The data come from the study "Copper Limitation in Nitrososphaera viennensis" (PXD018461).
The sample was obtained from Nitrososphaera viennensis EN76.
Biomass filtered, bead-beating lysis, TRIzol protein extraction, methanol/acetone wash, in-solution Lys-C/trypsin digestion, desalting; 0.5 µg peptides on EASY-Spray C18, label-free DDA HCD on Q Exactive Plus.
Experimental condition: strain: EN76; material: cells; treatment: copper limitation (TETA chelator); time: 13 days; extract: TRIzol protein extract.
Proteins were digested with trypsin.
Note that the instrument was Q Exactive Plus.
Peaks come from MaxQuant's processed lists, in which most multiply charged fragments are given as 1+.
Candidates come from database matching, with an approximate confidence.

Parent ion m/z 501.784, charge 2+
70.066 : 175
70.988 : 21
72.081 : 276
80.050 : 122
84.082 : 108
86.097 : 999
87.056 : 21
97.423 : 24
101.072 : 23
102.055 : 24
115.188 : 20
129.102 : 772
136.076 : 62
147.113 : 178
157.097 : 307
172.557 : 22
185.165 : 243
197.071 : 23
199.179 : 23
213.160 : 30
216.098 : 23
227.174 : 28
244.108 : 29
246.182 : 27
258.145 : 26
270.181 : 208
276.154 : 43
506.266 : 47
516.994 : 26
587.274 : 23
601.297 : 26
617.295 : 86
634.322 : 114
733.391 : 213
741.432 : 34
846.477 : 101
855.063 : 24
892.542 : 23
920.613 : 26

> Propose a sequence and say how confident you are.
GVLVQEMVK (0.99)

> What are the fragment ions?
ion	m/z
y1	147.113
y2	246.182
y4	506.266
y5	634.322
y6	733.391
y7	846.477
b2	157.097
b3	270.181
y5-NH3	617.295
a2	129.102
internal VL-CO	185.165
internal VL	213.160
Imm-V	72.081
Imm-K-NH3	84.082
Imm-L/I	86.097
Imm-Q	101.072
Imm-E	102.055

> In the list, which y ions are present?
y1, y2, y4, y5, y6 and y7.

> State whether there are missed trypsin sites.
None were missed.

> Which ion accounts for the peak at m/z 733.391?
Ion: y6. m/z: 733.391. Corresponds to the last 6 residues (VQEMVK), charge 1+.

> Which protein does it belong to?
Acetyl-CoA synthetase (ADP-forming) (NVIE_024650, A0A060HJJ1), residues 576 to 584.